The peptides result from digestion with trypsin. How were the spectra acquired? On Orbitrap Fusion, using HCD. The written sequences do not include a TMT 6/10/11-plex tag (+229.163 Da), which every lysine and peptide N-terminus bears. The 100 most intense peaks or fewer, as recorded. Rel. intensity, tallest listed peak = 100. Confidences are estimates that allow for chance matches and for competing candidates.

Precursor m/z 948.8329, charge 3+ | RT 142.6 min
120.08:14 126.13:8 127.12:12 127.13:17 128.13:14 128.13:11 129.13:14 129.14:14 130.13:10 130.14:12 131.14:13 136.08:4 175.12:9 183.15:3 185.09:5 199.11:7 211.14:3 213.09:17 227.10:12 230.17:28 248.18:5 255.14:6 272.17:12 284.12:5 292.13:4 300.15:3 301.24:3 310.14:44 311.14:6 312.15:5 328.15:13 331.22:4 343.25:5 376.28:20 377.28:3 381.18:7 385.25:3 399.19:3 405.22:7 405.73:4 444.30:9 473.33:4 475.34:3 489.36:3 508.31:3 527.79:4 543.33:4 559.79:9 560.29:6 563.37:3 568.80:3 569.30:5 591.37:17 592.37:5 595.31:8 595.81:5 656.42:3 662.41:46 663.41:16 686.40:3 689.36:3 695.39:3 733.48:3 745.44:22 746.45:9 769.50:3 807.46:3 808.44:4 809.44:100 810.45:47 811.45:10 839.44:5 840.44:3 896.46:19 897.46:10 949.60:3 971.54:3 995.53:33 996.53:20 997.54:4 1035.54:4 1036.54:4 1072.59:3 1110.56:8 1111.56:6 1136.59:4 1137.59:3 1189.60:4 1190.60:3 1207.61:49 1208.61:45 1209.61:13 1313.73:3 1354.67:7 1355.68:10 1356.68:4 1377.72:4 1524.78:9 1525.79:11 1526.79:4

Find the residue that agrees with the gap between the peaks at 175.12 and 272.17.
The step is 97.05; proline (P) has residue mass 97.05 and matches it.

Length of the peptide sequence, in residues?
Peptide length = 24 residues.

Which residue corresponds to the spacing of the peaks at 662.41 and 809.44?
Observed 147.03, residue mass 147.04, matched to methionine (M) with oxidation.

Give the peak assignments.
120.08 = imm. F, 126.13 = reporter ion, 127.12 = reporter ion, 127.13 = reporter ion, 128.13 = reporter ion, 128.13 = reporter ion, 129.13 = reporter ion, 129.14 = reporter ion, 130.13 = reporter ion, 130.14 = reporter ion, 131.14 = reporter ion, 136.08 = imm. Y, 175.12 = y1, 183.15 = internal-LP-CO, 185.09 = internal-PD-CO, 199.11 = internal-PE-CO, 211.14 = internal-LP, 213.09 = internal-PD, 227.10 = internal-PE, 230.17 = tag ion, 255.14 = y2-NH3, 272.17 = y2, 310.14 = internal-PET-H2O, 311.14 = internal-PET-H2O+i, 312.15 = internal-PDV, 328.15 = internal-PET, 331.22 = b1, 385.25 = y3, 399.19 = internal-PETA, 444.30 = b2, 563.37 = a3, 591.37 = b3, 592.37 = b3+i, 595.31 = y11-H2O^2, 595.81 = y11-H2O^2+i, 662.41 = b4, 663.41 = b4+i, 695.39 = y5, 745.44 = b5-CH4SO, 746.45 = b5-CH4SO+i, 809.44 = b5, 810.45 = b5+i, 811.45 = b5+2i, 839.44 = y7, 840.44 = y7+i, 896.46 = y8, 897.46 = y8+i, 971.54 = b7-CH4SO, 995.53 = y9, 996.53 = y9+i, 997.54 = y9+2i, 1035.54 = b7, 1036.54 = b7+i, 1072.59 = b8-CH4SO, 1110.56 = y10, 1111.56 = y10+i, 1136.59 = b8, 1137.59 = b8+i, 1189.60 = b9-H2O, 1190.60 = b9-H2O+i, 1313.73 = b11-CH4SO, 1354.67 = y12, 1355.68 = y12+i, 1356.68 = y12+2i, 1377.72 = b11, 1524.78 = y14, 1525.79 = y14+i, 1526.79 = y14+2i

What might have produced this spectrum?
- TLFAM[+15.9949]PETAIGLFPDVGGSYFLPR (near certain)

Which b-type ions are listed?
b1, b2, b3, b4, b5, b7, b8 and b11.

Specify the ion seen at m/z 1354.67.
That's y12 at m/z 1354.67, in other words the last 12 residues (FPDVGGSYFLPR), charge 1+.

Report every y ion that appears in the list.
y1, y2, y3, y5, y7, y8, y9, y10, y12 and y14.

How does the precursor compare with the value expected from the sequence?
m/z (calc) = 948.8330; error = -0.1 ppm.